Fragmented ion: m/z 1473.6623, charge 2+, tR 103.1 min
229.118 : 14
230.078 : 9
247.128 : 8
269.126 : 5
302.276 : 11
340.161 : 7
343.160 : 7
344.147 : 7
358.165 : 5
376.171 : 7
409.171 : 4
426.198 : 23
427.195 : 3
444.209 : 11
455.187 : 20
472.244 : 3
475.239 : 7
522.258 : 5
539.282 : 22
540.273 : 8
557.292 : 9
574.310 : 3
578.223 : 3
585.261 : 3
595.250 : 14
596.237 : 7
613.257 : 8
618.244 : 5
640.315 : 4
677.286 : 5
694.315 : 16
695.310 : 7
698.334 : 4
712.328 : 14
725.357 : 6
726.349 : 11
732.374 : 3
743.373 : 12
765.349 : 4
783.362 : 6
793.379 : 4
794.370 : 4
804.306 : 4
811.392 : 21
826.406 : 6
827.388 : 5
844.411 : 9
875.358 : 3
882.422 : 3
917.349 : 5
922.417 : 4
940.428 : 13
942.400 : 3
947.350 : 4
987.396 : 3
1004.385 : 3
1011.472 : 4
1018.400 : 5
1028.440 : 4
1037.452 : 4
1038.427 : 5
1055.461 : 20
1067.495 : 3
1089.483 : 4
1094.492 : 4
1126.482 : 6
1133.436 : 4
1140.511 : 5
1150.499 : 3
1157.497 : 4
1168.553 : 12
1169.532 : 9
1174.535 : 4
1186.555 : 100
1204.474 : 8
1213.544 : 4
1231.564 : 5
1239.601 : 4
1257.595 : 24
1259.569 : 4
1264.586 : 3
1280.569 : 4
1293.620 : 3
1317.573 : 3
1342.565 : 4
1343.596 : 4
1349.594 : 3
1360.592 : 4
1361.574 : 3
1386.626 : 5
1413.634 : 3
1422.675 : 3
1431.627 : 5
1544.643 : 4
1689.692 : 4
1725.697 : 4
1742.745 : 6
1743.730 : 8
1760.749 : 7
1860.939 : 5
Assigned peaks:
247.128  y2
376.171  y3
475.239  y4
574.310  y5
732.374  y7
1186.555  y12
1257.595  y13
1386.626  y14
230.078  b2
343.160  b3
444.209  b4
557.292  b5
743.373  b6
844.411  b7
1174.535  b10
1231.564  b11
1360.592  b12
1431.627  b13
1689.692  b15
1760.749  b16
229.118  y2-H2O
358.165  y3-H2O
1168.553  y12-H2O
1169.532  y12-NH3
1239.601  y13-H2O
426.198  b4-H2O
539.282  b5-H2O
540.273  b5-NH3
725.357  b6-H2O
726.349  b6-NH3
826.406  b7-H2O
827.388  b7-NH3
1157.497  b10-NH3
1213.544  b11-H2O
1342.565  b12-H2O
1343.596  b12-NH3
1413.634  b13-H2O
1742.745  b16-H2O
1743.730  b16-NH3
269.126  int. PGN
340.161  int. APGN
344.147  int. VED
455.187  int. PGNAD
Ranked matches:
* DNLTLWTSDQGEAEEAPGNADGTVVEDL (almost certain, 99%)
Mods: none
Theoretical neutral mass: 2945.3050 Da
Error: +1.7 ppm
Backbone bonds with an ion: 18 of 27
Neutral mass: 2945.310 Da

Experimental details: This one is from Ectocarpus siliculosus. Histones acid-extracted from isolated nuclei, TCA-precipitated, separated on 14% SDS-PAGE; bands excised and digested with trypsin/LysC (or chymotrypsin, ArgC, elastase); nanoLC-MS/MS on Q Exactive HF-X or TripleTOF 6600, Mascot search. Conditions of this sample: strain: Ec32; material: histones from isolated nuclei; extract: acid-extracted histones, SDS-PAGE gel band, protease digest. Peptides were produced with trypsin as the protease. Acquisition details: instrument Q Exactive HF-X, fragmentation HCD.